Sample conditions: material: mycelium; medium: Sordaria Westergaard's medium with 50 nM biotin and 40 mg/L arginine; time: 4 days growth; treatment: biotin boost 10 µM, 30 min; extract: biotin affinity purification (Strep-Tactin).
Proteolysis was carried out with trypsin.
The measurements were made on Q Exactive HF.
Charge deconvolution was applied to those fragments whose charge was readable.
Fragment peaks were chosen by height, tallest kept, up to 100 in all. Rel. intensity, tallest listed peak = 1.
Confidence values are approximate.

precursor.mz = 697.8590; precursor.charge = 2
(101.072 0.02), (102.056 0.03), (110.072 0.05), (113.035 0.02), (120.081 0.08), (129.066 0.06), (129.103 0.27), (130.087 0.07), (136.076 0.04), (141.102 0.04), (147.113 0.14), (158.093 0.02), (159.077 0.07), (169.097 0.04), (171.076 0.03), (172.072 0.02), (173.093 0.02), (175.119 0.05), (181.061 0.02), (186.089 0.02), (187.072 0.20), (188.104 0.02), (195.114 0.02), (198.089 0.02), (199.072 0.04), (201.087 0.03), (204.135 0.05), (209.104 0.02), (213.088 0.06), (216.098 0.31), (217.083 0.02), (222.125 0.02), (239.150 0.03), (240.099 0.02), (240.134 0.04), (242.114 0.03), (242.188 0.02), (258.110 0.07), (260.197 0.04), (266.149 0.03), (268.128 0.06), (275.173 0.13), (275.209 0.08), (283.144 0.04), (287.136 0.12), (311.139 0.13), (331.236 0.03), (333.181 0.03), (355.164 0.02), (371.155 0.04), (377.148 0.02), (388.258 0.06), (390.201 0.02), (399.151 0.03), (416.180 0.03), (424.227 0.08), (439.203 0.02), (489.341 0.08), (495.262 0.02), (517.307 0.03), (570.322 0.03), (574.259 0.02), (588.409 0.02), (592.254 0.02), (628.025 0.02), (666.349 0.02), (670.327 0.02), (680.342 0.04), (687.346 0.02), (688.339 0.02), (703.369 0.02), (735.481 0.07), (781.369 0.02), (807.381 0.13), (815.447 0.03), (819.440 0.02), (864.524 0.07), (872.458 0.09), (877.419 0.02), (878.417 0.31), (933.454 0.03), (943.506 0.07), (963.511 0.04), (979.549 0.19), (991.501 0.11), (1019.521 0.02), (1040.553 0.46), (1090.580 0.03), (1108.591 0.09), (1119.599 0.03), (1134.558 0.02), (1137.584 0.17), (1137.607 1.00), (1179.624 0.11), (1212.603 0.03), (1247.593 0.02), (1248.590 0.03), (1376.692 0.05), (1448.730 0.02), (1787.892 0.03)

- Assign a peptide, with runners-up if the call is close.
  {"DAAPPAGPYSHAIK": "very strong, 99%"}

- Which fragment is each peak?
  110.072 → imm. H
129.103 → y1-H2O+
130.087 → y1-NH3+
136.076 → imm. Y
147.113 → y1+
159.077 → a2+
187.072 → b2+
240.099 → b3-H2O+
240.134 → AAP internal
242.188 → y2-H2O+
258.110 → b3+
260.197 → y2+
266.149 → APP internal
331.236 → y3+
355.164 → b4+
815.447 → y7+
872.458 → y8+
943.506 → y9+
1040.553 → y10+
1119.599 → y11-H2O+
1137.607 → y11+
1248.590 → b13+

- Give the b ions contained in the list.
  b2, b3, b4 and b13.